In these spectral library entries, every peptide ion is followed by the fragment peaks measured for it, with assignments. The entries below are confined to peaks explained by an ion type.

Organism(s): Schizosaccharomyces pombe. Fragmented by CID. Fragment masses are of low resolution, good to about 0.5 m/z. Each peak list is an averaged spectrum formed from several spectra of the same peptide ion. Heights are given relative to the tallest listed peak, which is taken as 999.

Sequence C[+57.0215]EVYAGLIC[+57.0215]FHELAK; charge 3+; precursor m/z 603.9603
290.00; 110 <b2>
389.30; 145 <b3>
452.90; 103 <y7 2+>
509.20; 125 <y8 2+>
565.80; 57 <y9 2+>
594.50; 413 <y10 2+>
630.00; 295 <y11 2+>
711.60; 856 <y12 2+>
740.80; 108 <b12 2+>
744.50; 110 <y6>
761.10; 999 <y13 2+>
775.30; 233 <b7-H2O>
793.40; 77 <b7>
823.60; 57 <b14-H2O 2+>
825.50; 71 <y14 2+>
904.40; 222 <y7>
905.60; 91 <y7 isotope>
1017.50; 69 <y8>
Probability: 99%

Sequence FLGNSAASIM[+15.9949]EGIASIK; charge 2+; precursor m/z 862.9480
347.30; 155 <y3>
418.30; 183 <y4>
573.30; 137 <b6-NH3>
588.50; 138 <y6>
643.40; 93 <b7-H2O>
644.40; 261 <b7-NH3>
717.50; 152 <y7>
731.40; 84 <b8-NH3>
733.00; 135 <y15 2+>
843.50; 88 <b9-H2O>
844.50; 345 <b9-NH3>
977.40; 273 <y9>
1064.50; 999 <y10>
1065.50; 290 <y10 isotope>
1135.50; 741 <y11>
1136.50; 215 <y11 isotope>
1206.60; 337 <y12>
1207.60; 93 <y12 isotope>
1293.70; 165 <y13>
1360.70; 90 <b14-H2O>
1378.50; 113 <b14>
Probability: 99%

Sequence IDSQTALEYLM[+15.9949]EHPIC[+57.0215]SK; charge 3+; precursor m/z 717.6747
509.40; 61 <y8 2+>
566.00; 54 <y9 2+>
598.30; 53 <b6-H2O>
604.40; 78 <y5>
647.50; 172 <y10 2+>
705.90; 999 <b12 2+>
768.60; 493 <y12 2+>
804.00; 500 <y13 2+>
854.70; 675 <y14 2+>
909.60; 58 <y15-H2O 2+>
953.10; 177 <y16-H2O 2+>
962.10; 842 <y16 2+>
1010.50; 96 <y17-H2O 2+>
1019.70; 236 <y17 2+>
Probability: 99%

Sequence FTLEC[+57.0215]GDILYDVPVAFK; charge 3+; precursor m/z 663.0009
469.90; 488 <y8 2+>
525.40; 376 <b9 2+>
561.40; 797 <y5>
562.40; 175 <y5 isotope>
607.00; 400 <b10 2+>
640.40; 175 <y11 2+>
713.90; 460 <b12 2+>
775.40; 999 <y7>
776.50; 226 <y7 isotope>
847.50; 194 <b15 2+>
921.40; 206 <b16 2+ or y8-NH3>
936.40; 776 <b8>
937.40; 222 <b8 isotope>
938.40; 837 <y8>
939.50; 320 <y8 isotope>
1049.60; 662 <b9>
1050.60; 239 <b9 isotope>
1327.50; 185 <b11>
Probability: 99%